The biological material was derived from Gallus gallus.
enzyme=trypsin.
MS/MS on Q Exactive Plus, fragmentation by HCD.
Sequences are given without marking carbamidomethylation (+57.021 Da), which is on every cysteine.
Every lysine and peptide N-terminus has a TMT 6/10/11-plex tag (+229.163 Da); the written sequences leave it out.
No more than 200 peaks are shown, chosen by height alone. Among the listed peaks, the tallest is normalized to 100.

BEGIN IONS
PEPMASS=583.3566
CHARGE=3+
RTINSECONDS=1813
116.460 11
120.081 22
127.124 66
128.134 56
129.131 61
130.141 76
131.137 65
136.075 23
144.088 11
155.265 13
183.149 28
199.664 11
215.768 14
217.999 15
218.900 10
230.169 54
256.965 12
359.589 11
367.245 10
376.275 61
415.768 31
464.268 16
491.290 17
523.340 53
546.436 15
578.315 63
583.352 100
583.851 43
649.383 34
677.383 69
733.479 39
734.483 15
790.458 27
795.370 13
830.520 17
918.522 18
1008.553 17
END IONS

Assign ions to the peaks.
120.08	imm(F)
127.12	reporter ion
128.13	reporter ion
129.13	reporter ion
130.14	reporter ion
131.14	reporter ion
136.08	imm(Y)
230.17	whole tag
367.25	y4 2+
376.28	y1
415.77	y5 2+
464.27	b2
523.34	y2
578.32	b3
583.35	prec 3+
649.38	a4
677.38	b4
733.48	y4
734.48	y4 13C
790.46	b5
830.52	y5
918.52	b6

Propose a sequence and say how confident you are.
1) YANVIQPPIFK (confidence 0.99)

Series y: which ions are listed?
y1, y2, y4 and y5.

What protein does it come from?
Nucleoporin NUP42 (NUP42, Q5ZI22), residues 50 to 60.

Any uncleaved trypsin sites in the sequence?
None.

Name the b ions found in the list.
b2, b3, b4, b5 and b6.